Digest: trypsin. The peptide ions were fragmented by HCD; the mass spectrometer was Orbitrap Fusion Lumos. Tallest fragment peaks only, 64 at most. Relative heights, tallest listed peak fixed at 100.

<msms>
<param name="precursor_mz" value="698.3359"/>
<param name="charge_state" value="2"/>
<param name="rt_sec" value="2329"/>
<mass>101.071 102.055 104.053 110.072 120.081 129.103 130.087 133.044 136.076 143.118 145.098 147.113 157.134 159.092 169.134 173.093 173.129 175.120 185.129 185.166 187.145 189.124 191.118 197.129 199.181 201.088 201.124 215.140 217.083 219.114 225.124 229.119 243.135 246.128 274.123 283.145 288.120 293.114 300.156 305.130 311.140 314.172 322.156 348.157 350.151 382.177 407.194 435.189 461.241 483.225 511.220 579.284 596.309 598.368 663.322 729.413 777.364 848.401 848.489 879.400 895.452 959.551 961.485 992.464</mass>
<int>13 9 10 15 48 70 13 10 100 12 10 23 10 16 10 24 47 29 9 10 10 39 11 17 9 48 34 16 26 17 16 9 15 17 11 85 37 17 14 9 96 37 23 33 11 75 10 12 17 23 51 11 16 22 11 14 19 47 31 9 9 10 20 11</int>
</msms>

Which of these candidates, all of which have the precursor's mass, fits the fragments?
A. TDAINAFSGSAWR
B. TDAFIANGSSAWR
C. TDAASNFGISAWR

B. How many b and y ions match? 4 for A, 8 for B and 3 for C.

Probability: 0.99
Annotation: {"immonium F": 120.081, "immonium W": 159.092, "y(1)": 175.120, "b(2)": 217.083, "b(3)": 288.120, "a(4)": 407.194, "b(4)": 435.189, "y(6)": 663.322, "y(7)": 777.364, "y(8)": 848.401, "y(9)": 961.485}